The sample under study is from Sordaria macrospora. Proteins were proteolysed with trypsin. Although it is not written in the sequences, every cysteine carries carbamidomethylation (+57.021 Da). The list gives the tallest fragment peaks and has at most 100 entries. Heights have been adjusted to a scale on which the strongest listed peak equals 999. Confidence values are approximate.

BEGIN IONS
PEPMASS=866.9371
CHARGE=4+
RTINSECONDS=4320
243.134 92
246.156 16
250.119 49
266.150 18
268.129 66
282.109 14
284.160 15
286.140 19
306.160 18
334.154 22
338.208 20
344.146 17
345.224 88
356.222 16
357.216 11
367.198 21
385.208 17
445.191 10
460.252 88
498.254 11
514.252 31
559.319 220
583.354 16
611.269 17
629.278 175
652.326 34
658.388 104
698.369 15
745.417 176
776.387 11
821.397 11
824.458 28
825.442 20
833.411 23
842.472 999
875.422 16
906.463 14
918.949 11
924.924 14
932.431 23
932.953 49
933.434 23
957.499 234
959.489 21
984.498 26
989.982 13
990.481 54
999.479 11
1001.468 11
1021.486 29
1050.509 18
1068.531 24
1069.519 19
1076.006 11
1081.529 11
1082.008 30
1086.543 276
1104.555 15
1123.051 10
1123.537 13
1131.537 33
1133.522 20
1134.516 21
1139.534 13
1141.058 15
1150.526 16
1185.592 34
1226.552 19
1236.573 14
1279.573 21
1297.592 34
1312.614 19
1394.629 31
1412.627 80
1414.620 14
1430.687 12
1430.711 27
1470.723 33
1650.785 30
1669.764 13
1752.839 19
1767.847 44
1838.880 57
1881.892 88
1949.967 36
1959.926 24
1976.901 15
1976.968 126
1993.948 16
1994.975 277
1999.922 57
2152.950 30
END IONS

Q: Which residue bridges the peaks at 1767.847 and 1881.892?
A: The separation is 114.045, consistent with asparagine (N) at residue mass 114.043.

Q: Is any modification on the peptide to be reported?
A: No, none.

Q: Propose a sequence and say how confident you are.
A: ELLENAVHDEFDKQVNIPSTVEDPSVVDVAR 0.99

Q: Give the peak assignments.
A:
246.156 y2
345.224 y3
460.252 y4
559.319 y5
658.388 y6
745.417 y7
842.472 y8
957.499 y9
1086.543 y10
1185.592 y11
1470.723 y14
243.134 b2
356.222 b3
906.463 b8
1021.486 b9
1150.526 b10
1297.592 b11
1412.627 b12
514.252 b13^3+
1767.847 b15
1881.892 b16
1994.975 b17
824.458 y8-18
825.442 y8-17
1068.531 y10-18
1069.519 y10-17
338.208 b3-18
652.326 b6-18
1133.522 b10-17
1279.573 b11-18
1394.629 b12-18
1650.785 b14-18
875.422 b15-18^2+
932.431 b16-18^2+
1976.968 b17-18
1081.529 b19-17^2+
1131.537 b20-18^2+
266.150 int. PSV-18
268.129 int. PST-18
284.160 int. PSV
286.140 int. PST
344.146 int. VED
385.208 int. PSTV
445.191 int. TVED
498.254 int. PSVVD
629.278 int. PSTVED
1134.516 b10-17 isotope